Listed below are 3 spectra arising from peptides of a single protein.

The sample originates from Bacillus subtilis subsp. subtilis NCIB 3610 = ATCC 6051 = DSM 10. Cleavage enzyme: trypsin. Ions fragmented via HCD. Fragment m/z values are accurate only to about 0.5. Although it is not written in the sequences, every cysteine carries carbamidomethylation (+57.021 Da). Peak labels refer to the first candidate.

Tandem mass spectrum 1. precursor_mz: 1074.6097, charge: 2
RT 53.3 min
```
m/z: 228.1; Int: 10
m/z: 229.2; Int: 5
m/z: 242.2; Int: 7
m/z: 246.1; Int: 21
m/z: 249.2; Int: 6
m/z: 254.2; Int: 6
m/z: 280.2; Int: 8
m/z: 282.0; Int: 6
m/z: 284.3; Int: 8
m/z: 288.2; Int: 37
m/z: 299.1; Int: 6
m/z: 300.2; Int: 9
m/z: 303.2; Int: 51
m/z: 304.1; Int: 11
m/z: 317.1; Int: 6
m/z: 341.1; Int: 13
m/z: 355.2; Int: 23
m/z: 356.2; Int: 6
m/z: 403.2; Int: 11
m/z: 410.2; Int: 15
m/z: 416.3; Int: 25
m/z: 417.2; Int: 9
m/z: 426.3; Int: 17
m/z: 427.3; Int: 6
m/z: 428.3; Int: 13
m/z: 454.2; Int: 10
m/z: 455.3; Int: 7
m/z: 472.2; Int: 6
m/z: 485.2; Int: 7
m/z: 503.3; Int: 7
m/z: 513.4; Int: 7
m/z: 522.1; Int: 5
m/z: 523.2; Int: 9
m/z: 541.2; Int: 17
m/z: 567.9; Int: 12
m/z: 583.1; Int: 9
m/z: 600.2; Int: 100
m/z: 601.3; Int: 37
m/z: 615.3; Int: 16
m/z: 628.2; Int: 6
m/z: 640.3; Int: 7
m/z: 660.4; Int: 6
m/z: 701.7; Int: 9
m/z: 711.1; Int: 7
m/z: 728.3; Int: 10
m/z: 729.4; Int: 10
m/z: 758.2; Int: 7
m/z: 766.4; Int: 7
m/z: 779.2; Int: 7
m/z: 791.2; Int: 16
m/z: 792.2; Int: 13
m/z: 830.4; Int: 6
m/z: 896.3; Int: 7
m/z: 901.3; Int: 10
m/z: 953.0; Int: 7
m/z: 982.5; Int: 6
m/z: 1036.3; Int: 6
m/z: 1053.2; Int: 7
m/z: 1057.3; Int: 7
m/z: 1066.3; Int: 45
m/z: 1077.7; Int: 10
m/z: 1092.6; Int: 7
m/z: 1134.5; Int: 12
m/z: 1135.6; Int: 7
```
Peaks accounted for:
mz,ion
303.2,y3
416.3,y4
503.3,y5
600.2,y6
729.4,y7
830.4,y8
901.3,y9
522.1,b5
791.2,b7
1134.5,b10
567.9,b10++
485.2,y5-H2O
341.1,b4-H2O
228.1,b3-H2O or y2-H2O
246.1,y2 or b3
417.2,y4 13C
601.3,y6 13C
1135.6,b10 13C
Potential peptides:
1) GTSLYIRPFVIATEPSLGVK: 0.99

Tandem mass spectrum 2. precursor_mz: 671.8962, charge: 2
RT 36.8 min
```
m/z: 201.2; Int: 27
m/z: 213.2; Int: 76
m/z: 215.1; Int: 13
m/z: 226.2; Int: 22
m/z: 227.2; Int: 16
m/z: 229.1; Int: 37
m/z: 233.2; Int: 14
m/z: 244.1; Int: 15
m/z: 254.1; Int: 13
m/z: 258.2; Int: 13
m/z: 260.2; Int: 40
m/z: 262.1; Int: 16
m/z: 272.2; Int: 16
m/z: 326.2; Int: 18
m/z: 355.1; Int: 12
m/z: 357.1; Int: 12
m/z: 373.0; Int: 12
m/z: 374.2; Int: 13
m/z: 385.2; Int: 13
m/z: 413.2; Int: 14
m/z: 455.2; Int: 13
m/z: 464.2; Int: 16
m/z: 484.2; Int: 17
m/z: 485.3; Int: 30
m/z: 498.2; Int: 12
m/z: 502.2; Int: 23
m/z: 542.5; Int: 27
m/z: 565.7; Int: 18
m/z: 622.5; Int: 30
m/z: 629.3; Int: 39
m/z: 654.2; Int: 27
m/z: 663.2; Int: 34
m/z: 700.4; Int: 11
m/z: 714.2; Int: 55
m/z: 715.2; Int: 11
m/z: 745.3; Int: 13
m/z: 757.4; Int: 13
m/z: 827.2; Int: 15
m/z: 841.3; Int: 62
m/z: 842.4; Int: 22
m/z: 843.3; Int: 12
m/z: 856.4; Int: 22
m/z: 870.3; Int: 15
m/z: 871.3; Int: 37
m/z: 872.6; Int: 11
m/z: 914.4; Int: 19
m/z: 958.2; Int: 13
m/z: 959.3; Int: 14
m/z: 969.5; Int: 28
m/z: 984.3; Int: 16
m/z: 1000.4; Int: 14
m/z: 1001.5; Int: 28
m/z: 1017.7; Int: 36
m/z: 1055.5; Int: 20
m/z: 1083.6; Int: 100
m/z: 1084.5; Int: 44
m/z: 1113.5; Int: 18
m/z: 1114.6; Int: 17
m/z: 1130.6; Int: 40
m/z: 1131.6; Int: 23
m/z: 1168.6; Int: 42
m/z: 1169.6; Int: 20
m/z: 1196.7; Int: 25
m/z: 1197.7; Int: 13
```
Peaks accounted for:
mz,ion
260.2,y2
374.2,y3
502.2,y4
714.2,y6
870.3,y7
1017.7,y8
1130.6,y9
622.5,y10++
213.2,b2
326.2,b3
629.3,b5
841.3,b7
969.5,b8
1083.6,b9
1196.7,b10
484.2,y4-H2O
455.2,b4-H2O
485.3,y4-NH3 or b8++
663.2,p-H2O++
715.2,y6 13C
842.4,b7 13C
1084.5,b9 13C
1131.6,y9 13C
1197.7,b10 13C
Potential peptides:
1) VLLFRPDQNIK: 0.99

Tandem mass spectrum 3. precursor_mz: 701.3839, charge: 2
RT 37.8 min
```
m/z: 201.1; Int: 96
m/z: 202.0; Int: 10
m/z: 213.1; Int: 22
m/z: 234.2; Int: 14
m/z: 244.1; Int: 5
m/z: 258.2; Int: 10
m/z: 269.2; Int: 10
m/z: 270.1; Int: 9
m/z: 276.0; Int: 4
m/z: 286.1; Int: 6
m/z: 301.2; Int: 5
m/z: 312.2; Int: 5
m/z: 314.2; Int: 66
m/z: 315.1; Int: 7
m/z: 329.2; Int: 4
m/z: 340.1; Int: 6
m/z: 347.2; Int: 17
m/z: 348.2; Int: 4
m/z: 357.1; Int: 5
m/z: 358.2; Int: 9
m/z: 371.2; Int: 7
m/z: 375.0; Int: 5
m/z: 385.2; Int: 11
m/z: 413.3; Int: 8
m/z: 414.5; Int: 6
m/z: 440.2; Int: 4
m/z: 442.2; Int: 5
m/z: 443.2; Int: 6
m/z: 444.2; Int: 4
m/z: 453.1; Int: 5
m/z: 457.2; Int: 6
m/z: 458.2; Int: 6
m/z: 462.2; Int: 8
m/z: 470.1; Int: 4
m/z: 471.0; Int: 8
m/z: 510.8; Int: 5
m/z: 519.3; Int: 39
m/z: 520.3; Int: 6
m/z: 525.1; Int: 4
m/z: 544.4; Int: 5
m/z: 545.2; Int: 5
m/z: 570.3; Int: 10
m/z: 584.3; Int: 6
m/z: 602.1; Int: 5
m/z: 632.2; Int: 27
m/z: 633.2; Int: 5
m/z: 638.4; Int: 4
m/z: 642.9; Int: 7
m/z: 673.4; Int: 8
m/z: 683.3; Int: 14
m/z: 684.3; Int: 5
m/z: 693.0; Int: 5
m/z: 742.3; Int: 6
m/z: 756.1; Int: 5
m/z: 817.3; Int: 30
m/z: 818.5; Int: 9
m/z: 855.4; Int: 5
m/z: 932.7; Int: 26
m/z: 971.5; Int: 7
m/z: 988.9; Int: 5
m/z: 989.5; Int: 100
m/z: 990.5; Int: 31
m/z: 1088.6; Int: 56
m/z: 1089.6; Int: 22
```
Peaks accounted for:
mz,ion
234.2,y2
347.2,y3
462.2,y4
519.3,y5
632.2,y6
817.3,y8
989.5,y10
1088.6,y11
201.1,b2
314.2,b3
413.3,b4
329.2,y3-H2O
971.5,y10-H2O
286.1,a3
385.2,a4
855.4,a9
520.3,y5 13C
633.2,y6 13C
818.5,y8 13C
990.5,y10 13C
1089.6,y11 13C
Potential peptides:
1) TVIVGDGQIGDLSK: 0.99

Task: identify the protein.
Branched-chain-amino-acid transaminase 1 (ilvE, O31461).

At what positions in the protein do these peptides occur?
VLLFRPDQNIK (83-93), GTSLYIRPFVIATEPSLGVK (132-151), TVIVGDGQIGDLSK (319-332).

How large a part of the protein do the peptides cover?
13% coverage, from 45 of 356 residues.